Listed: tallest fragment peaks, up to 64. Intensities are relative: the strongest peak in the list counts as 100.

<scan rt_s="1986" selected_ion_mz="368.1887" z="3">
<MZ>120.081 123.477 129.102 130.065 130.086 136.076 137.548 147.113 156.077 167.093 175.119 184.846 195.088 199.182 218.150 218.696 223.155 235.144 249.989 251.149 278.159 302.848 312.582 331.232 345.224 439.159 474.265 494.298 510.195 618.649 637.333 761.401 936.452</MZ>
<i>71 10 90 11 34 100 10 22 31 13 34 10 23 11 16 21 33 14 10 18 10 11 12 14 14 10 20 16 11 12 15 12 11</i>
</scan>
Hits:
* GHEDAVYLAK 99%
Calculated monoisotopic mass: 1101.5455 Da
Bond coverage: 7 of 9
Stretches of unproven order: G1-H2, E3-D4
Assigned peaks: 129.102 = y1-H2O, 130.086 = y1-NH3, 136.076 = immonium Y, 147.113 = y1, 167.093 = a2, 195.088 = b2, 218.150 = y2, 331.232 = y3, 439.159 = b4, 494.298 = y4, 510.195 = b5

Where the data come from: Sample details: material: conidial surface peptides (trypsin shaving); medium: potato dextrose agar. The protease used was trypsin. The peptides were measured on Q Exactive HF.